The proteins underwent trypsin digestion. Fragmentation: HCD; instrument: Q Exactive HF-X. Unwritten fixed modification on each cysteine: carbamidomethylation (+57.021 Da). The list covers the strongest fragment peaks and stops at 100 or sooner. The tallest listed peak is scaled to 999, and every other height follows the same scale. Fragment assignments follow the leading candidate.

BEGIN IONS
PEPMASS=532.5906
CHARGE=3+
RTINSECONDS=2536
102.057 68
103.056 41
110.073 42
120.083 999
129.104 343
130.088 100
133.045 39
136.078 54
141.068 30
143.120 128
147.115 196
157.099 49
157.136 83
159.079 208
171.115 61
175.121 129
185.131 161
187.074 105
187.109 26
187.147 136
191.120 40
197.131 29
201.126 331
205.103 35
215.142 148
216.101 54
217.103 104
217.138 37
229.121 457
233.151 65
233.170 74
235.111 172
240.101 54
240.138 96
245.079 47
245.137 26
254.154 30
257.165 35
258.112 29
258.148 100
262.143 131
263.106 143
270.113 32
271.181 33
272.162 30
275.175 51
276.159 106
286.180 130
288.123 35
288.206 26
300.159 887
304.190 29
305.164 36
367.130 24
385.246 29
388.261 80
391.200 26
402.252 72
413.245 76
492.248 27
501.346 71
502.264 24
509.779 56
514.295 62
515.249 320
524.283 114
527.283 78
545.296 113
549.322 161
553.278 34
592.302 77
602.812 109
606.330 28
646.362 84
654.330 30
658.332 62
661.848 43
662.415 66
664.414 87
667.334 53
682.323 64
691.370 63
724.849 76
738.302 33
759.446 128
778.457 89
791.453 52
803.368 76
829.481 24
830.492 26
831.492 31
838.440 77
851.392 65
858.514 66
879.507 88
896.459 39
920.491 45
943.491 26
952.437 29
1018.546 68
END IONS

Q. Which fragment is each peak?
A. 147.115 is y1 +K, 262.143 is y2 +D, 646.362 is y5 +IRD, 759.446 is y6 +I, 858.514 is y7 +V, 1018.546 is y8 +C, 509.779 is y8^2, 545.296 is y9^2 +A, 602.812 is y10^2 +N[Deamidated], 667.334 is y11^2 +E, 724.849 is y12^2 +D, 263.106 is b2 +FD, 129.104 is y1-H2O, 130.088 is y1-NH3, 658.332 is y11-H2O^2, 235.111 is a2, 102.057 is imm(E), 120.083 is imm(F), 133.045 is imm(C(cam))

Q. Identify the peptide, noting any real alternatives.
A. FDEN[Deamidated]ACVIIRDDK
Certainty: 0.99

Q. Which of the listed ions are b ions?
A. b2.